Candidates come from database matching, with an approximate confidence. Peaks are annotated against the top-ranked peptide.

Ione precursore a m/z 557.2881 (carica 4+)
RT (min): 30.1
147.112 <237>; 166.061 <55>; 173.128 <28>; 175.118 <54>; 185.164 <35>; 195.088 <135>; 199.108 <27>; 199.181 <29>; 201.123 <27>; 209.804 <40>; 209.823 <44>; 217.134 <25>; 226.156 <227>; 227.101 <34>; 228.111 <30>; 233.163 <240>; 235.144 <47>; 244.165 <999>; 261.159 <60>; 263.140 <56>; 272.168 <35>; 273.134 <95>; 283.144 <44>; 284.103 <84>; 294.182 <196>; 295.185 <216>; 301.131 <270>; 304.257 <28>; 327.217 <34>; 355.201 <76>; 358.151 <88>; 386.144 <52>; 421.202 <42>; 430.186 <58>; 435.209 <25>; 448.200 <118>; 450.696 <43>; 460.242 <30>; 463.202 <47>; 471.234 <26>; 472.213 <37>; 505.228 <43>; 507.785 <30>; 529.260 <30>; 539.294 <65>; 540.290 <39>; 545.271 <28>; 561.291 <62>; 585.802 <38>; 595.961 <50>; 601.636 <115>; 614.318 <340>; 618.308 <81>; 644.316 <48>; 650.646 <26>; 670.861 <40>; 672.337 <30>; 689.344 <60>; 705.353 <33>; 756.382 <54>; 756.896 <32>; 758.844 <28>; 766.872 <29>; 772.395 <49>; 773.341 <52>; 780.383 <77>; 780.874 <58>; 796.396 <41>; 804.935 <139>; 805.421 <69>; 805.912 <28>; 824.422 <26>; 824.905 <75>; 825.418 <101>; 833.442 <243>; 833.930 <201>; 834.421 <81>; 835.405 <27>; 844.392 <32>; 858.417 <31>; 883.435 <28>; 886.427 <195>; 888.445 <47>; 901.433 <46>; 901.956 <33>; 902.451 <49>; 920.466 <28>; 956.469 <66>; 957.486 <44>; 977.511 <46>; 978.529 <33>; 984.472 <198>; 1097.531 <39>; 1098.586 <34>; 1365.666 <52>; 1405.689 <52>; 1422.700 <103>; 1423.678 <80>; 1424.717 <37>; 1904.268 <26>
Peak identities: y2 (244.165), y11^2 (614.318), int YH (301.131), b15^2 (833.442), a2 (233.163), y1 (147.112), y2-H2O (226.156), b8 (886.427), y15^2 (804.935), int HG (195.088), int FYH (448.200), y17^3 (601.636), int YH-CO (273.134), int YHG (358.151), b5 (618.308), y3-H2O (355.201), b15-NH3^2 (824.905), b4 (561.291), y6 (689.344), b2 (261.159), y14^2 (756.382), y17^2 iso1 (902.451), y8 (901.433), y15-NH3^2 (796.396), y12^2 (670.861), y10^2 (585.802), int EP (227.101), y17^2 (901.956), y4 (460.242), y9^2 (529.260), int EP-CO (199.108), b15-H2O^2 (824.422), b8-NH3^2 (435.209)
Top hit: LFYHGPGNLGIRPDQTSEPK
ID confidence: high
Monoisotopic mass: 2225.1229 Da; Precursor mass error: +0.2 ppm; Bonds covered: 15 of 19; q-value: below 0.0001; Source protein: NADH-cytochrome b5 reductase 2 (CYB5R2, Q6BCY4); Location: 124-143

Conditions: Organism: Homo sapiens. Sample details: material: whole ejaculate; clinical group: healthy normozoospermic fertile. Protein cleavage by trypsin. Data were collected on Q Exactive HF.